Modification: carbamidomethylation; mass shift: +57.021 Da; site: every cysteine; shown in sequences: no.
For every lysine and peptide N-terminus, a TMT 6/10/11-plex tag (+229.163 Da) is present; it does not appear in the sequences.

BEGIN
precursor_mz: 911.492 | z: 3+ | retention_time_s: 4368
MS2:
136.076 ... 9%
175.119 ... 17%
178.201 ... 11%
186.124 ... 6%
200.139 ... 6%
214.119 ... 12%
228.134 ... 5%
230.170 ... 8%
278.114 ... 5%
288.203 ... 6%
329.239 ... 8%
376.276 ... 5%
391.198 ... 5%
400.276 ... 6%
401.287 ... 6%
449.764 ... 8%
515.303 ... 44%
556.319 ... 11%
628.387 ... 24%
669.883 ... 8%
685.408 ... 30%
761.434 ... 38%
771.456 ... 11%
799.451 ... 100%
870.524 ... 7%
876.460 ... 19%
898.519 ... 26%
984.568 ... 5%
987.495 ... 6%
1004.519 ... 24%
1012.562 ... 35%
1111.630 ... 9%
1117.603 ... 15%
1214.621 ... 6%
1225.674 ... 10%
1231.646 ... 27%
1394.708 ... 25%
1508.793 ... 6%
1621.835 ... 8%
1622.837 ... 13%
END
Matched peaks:
- immonium Y, 136.076
- y1, 175.119
- internal NV-CO, 186.124
- internal NL-CO, 200.139
- internal NV, 214.119
- internal NL, 228.134
- intact tag, 230.170
- internal YN, 278.114
- y2, 288.203
- b1, 329.239
- internal NLY, 391.198
- b2, 400.276
- y3, 401.287
- b3, 515.303
- b4, 628.387
- b5, 685.408
- y6, 761.434
- a6, 771.456
- b6, 799.451
- a7, 870.524
- y7, 876.460
- b7, 898.519
- a8, 984.568
- y8-NH3, 987.495
- y8, 1004.519
- b8, 1012.562
- b9, 1111.630
- y9, 1117.603
- y10-NH3, 1214.621
- b10, 1225.674
- y10, 1231.646
- y11, 1394.708
- y13, 1621.835
- y13 iso1, 1622.837
Putative IDs:
#1 VADLGNVNVNLYNLQDSCLLIR (prob. 0.99)
Modified residues: only the fixed ones; Formula: C116[13C]4H199N32[15N]O37S; Theoretical neutral mass: 2731.4530 Da; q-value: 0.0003; Organism: Mus musculus; Residues the ladder does not order: S17-L19

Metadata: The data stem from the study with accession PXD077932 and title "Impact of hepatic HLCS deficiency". In terms of species, the sample is from Mus musculus. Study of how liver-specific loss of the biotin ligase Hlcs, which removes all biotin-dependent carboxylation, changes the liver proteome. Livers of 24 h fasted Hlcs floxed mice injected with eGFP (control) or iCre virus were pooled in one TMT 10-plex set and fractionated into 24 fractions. Experimental condition: run type: fraction series; material: liver; genotype: Hlcs floxed; time: 24 h fasted; tmt mix: eGFP-injected control and iCre-injected Hlcs liver knockout; fraction: 9. The protease here was trypsin. Instrument: Orbitrap Fusion Lumos, HCD.